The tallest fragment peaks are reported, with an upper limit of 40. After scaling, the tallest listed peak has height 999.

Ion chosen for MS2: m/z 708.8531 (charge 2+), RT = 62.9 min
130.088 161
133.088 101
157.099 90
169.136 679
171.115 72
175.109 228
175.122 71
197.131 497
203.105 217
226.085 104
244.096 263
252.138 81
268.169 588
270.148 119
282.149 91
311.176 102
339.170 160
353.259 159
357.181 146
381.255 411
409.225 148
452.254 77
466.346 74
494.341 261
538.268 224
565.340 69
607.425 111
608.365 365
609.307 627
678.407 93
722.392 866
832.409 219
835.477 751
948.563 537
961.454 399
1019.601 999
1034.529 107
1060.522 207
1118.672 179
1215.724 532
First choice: ENLVESFFFER
Conf.: fairly high
Formula: C66H93N15O20
Theoretical neutral mass: 1415.6721 Da
Matched intensity: 14%
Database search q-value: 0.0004
Peptide ends: one end was not made by the enzyme
Residues the ladder does not order: E1-N2, S6-E10
Annotated peaks: 175.122 y1; 226.085 b2-H2O; 244.096 b2; 339.170 b3-H2O; 357.181 b3; 832.409 y6; 961.454 y7; 1060.522 y8

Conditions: Recorded for this sample: material: bacterial cells; medium: meat simulation medium; time: exponential growth phase. Protein cleavage by trypsin. Acquisition details: instrument Q Exactive HF-X, fragmentation HCD.